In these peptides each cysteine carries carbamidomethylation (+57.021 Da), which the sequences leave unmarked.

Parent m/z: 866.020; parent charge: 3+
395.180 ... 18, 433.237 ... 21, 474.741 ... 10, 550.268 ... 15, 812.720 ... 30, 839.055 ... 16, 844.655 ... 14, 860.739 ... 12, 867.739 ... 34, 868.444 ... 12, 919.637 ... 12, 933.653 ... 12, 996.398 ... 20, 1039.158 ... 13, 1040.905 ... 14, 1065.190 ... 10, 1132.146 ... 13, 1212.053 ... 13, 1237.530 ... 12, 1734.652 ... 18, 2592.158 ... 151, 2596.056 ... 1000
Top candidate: SALEDKERDEDDEDGDGDGDGATGK - possible
Interpreted peaks:
395.180 ... 18 "unknown", 433.237 ... 21 "y5", 474.741 ... 10 "unknown", 550.268 ... 15 "unknown", 812.720 ... 30 "unknown", 839.055 ... 16 "unknown", 844.655 ... 14 "unknown", 860.739 ... 12 "unknown", 867.739 ... 34 "unknown", 868.444 ... 12 "unknown", 919.637 ... 12 "unknown", 933.653 ... 12 "unknown", 996.398 ... 20 "b18^2", 1039.158 ... 13 "unknown", 1040.905 ... 14 "y20^2", 1065.190 ... 10 "unknown", 1132.146 ... 13 "unknown", 1212.053 ... 13 "unknown", 1237.530 ... 12 "unknown", 1734.652 ... 18 "unknown", 2592.158 ... 151 "unknown", 2596.056 ... 1000 "precursor"

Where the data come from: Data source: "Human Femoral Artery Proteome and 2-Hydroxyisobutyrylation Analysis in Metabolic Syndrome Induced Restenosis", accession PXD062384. Derived from Homo sapiens. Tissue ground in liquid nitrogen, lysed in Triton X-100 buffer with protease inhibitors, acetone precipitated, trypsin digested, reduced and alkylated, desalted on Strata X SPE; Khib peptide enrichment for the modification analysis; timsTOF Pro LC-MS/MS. Digestion of the proteins employed trypsin. Spectra from timsTOF Pro. These are deconvoluted peaks, so an ion of higher charge, the precursor included, can appear at its 1+ m/z.